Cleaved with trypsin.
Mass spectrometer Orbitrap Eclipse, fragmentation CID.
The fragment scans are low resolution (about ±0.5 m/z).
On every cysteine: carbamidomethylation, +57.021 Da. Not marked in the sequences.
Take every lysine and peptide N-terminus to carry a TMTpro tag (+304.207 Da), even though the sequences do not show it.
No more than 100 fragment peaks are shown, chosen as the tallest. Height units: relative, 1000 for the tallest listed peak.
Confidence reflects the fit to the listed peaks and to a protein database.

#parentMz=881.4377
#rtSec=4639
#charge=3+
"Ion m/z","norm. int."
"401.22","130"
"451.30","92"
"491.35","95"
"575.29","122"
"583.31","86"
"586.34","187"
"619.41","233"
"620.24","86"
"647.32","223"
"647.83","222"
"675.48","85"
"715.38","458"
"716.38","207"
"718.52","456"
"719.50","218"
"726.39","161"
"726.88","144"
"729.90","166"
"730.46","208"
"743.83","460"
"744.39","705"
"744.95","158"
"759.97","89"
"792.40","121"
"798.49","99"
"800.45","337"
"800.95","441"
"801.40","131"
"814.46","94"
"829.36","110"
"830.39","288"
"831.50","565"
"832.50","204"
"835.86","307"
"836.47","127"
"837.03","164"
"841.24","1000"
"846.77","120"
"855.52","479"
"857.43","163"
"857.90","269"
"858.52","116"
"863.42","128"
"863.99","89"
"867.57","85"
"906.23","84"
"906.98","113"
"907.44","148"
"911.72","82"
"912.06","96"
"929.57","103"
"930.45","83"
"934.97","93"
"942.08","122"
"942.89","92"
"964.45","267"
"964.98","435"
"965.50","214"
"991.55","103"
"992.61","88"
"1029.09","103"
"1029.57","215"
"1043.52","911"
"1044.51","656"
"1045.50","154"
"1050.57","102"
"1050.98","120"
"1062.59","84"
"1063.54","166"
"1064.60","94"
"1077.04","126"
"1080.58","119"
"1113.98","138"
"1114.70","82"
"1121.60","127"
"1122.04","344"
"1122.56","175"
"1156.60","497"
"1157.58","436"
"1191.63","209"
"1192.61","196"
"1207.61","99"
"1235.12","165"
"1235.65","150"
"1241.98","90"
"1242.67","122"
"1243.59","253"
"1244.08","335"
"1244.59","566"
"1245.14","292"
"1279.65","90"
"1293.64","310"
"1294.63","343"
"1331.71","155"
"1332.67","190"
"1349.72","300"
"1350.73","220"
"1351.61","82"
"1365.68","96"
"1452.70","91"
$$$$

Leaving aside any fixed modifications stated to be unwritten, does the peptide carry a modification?
No, nothing to report.

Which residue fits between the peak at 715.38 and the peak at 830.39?
The separation is 115.01, consistent with aspartate (D) at residue mass 115.03.

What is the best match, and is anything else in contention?
WGAVICAESAHINVDEGGAPER
Est. probability: 0.99

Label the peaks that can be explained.
401.22 y3 | 586.34 y6 | 715.38 y7 | 830.39 y8 | 929.57 y9 | 1043.52 y10 | 1156.60 y11 | 1293.64 y12 | 647.32 y12++ | 726.39 y14++ | 491.35 b1 | 619.41 b3 | 718.52 b4 | 831.50 b5 | 991.55 b6 | 1062.59 b7 | 1191.63 b8 | 1349.72 b10 | 743.83 b11++ | 800.45 b12++ | 857.43 b13++ | 964.98 b15++ | 1029.09 b16++ | 1122.04 b19++ | 1331.71 b10-H2O | 620.24 b3 M+1 | 716.38 y7 M+1 | 719.50 b4 M+1 | 832.50 b5 M+1 | 1044.51 y10 M+1 | 1157.58 y11 M+1 | 1192.61 b8 M+1 | 1350.73 b10 M+1

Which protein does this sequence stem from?
Low-specificity L-threonine aldolase (KY5_0903c, A0A291Q2E9), residues 98 to 119.